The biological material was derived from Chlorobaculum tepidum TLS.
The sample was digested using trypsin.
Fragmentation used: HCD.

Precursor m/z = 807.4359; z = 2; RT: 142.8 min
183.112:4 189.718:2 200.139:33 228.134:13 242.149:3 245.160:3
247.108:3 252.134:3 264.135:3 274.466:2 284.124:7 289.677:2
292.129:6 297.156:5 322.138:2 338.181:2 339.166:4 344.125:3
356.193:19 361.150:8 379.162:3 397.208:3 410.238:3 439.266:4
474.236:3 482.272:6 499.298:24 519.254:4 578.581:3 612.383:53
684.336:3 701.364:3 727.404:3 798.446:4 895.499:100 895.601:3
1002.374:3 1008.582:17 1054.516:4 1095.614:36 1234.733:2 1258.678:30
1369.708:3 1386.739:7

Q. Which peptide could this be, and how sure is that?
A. NIQYSLPADIPGLGR
Confidence in the match: 99%

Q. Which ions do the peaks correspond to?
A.
mz,ion
200.139,a2
228.134,b2
242.149,int(IQ)
264.135,int(QY-CO)
284.124,int(PAD)
292.129,int(QY)
338.181,b3-H2O
339.166,b3-NH3
356.193,b3
361.150,int(QYS-H2O)
379.162,int(QYS)
397.208,int(LPAD)
482.272,y5-NH3
499.298,y5
519.254,b4
612.383,y6
701.364,b6-H2O
727.404,y7
798.446,y8
895.499,y9
1008.582,y10
1095.614,y11
1258.678,y12
1369.708,y13-NH3
1386.739,y13

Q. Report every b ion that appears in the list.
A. b2, b3 and b4.